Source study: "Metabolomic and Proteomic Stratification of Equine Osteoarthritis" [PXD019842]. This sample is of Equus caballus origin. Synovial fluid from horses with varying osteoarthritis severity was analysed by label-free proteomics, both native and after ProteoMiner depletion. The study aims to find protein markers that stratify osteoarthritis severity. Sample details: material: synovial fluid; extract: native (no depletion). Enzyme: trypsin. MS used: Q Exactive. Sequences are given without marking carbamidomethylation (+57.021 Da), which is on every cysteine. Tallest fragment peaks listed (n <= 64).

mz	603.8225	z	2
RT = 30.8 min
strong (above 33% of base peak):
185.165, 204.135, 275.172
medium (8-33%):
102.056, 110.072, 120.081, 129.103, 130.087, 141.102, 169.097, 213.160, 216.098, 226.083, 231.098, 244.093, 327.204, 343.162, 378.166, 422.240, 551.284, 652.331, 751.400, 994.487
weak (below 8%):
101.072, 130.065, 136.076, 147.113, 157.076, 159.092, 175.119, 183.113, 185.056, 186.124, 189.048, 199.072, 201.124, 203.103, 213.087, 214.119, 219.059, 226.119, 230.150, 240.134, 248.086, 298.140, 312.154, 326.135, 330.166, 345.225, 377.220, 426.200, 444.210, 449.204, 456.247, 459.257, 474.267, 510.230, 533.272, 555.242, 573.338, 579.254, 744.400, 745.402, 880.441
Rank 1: KTPEISSTTSR
Assignment confidence: 90%
Formula: C49H87N15O20; Monoisotopic mass: 1205.6252 Da; Share of listed intensity explained: 9%; Cleavages seen: 5 of 10; Measured neutral mass: 1205.630 Da; Stretches of unproven order: K1-T2, I5-S6, S7-S10
Identified fragments: 175.119 = y1+, 551.284 = y5+, 751.400 = y7+, 880.441 = y8+, 230.150 = b2+, 327.204 = b3+, 456.247 = b4+, 533.272 = y5-H2O+, 102.056 = immonium E